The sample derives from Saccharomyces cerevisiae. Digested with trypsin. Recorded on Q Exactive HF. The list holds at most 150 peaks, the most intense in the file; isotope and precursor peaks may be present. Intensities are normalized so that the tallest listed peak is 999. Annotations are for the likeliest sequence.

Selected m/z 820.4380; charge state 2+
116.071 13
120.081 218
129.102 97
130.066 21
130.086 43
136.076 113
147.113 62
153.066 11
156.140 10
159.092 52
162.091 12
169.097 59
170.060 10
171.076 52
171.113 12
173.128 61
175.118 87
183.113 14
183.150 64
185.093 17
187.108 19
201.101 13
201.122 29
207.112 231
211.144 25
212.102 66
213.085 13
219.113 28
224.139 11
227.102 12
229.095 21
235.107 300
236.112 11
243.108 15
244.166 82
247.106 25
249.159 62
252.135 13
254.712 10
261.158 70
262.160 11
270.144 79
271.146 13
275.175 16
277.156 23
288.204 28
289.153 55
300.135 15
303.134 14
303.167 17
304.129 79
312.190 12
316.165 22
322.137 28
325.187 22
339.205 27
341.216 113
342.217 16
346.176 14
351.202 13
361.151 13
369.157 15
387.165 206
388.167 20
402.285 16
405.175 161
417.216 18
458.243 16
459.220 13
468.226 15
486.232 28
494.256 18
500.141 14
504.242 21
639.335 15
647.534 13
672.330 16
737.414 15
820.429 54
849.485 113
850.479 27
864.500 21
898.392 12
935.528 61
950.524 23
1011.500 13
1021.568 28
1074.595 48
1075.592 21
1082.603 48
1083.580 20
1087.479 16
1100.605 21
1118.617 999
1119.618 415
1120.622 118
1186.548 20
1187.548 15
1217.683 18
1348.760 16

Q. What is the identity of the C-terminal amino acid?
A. Arginine, symbol R.

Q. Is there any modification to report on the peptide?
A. No, there is none to report.

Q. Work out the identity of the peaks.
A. y1 +R = 175.12, y2 +L = 288.20, y5 +TYS = 639.34, y7 +PL = 849.49, y8 +T = 950.52, y9 +A = 1021.57, y10 +P = 1118.62, y11 +V = 1217.68, b2 +SF = 235.11, b3 +S = 322.14, y10-H2O = 1100.61, b3-H2O = 304.13, b4-H2O = 405.18, b5-H2O = 504.24, b7-H2O = 672.33, a2 = 207.11, internal-PA = 169.10, internal-TV-CO = 173.13, internal-TV-H2O = 183.11, internal-PL-CO = 183.15, internal-TV = 201.12, internal-PL = 211.14, internal-PAT-H2O = 252.14, internal-PAT = 270.14, internal-TPL = 312.19, imm. F = 120.08, imm. Y = 136.08, b2 isotope = 236.11, internal-PAT isotope = 271.15, y10 isotope = 1119.62, y10 2nd isotope = 1120.62

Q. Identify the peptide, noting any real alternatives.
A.
  SFSTVPATPLTYSLR (99%)

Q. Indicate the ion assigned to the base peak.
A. The annotation at m/z 1118.617 is y10, which stands for the last 10 residues (PATPLTYSLR), charge 1+.